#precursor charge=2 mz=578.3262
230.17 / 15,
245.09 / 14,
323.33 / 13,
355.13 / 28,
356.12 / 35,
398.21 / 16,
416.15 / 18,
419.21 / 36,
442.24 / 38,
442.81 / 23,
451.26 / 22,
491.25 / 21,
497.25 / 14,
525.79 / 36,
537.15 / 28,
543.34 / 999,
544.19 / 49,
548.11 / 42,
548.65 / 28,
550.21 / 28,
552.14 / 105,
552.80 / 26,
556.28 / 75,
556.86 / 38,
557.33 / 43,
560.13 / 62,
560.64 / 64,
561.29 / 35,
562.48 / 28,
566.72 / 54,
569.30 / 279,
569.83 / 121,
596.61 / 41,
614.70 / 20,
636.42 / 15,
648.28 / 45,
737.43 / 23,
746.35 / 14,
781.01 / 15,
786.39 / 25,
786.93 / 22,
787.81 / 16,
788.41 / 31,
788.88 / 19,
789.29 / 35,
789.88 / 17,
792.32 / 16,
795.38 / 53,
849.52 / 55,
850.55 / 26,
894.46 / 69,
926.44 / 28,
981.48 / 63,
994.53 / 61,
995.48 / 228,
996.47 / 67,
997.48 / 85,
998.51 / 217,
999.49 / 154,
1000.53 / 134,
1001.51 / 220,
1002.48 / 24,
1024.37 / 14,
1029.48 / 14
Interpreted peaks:
- 737.43: y6
- 419.21: b1
- 648.28: b3
- 795.38: b4
- 894.46: b5
- 981.48: b6
- 491.25: y4-NH3
- 569.30: prec-H2O^2
Best match: [TMTpro]-NTQFVSR (90%)
Calculated mass: 1154.6369 Da
Cleavages seen: 5 of 6
Protein's organism: Streptomyces formicae
Residues whose order the peaks leave open: T2-Q3

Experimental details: Sample source (organism): Streptomyces formicae. Sample conditions: material: whole-cell biomass; medium: SFM agar; time: 5 days growth. Proteolysis was carried out with trypsin. Instrument = Orbitrap Eclipse; fragmentation = CID. Low-resolution MS/MS; allow 0.5 m/z on fragment masses.